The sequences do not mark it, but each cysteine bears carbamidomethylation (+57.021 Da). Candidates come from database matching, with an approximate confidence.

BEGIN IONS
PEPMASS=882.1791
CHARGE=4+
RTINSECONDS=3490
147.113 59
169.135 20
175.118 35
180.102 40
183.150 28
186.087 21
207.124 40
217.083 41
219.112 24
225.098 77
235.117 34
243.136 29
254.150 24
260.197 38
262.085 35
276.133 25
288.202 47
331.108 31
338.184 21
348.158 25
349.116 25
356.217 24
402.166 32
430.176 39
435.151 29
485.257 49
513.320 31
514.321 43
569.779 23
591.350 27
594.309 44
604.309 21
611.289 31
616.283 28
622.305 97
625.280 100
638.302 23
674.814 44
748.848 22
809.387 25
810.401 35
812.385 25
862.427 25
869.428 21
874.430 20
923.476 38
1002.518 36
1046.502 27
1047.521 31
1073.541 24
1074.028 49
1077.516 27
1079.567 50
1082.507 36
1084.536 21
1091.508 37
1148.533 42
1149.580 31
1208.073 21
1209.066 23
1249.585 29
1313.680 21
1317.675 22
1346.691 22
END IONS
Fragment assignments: -
Candidates, best first: unassigned
Precursor neutral mass: 3524.687 Da

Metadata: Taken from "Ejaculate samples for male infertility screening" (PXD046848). Species: Homo sapiens. The sample: material: whole ejaculate; clinical group: healthy normozoospermic fertile. Digestion enzyme: trypsin. Recorded on Q Exactive HF.